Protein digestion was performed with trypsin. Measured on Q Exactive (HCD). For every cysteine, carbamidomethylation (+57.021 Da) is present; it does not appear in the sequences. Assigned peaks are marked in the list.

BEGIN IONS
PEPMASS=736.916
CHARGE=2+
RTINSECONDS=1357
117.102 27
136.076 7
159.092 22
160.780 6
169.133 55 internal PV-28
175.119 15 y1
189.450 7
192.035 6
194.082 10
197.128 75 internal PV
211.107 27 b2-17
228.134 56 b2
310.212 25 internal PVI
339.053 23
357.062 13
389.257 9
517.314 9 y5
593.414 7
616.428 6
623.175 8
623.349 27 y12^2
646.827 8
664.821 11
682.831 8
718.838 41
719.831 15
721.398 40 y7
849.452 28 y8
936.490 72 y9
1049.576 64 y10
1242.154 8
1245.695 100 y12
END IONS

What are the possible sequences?
VQPVISQGFGATIR
Conf.: 99%

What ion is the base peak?
m/z 1245.695, ion y12, the last 12 residues (PVISQGFGATIR), charge 1+.

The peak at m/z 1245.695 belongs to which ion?
m/z 1245.695, ion y12, the last 12 residues (PVISQGFGATIR), charge 1+.

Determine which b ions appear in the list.
b2.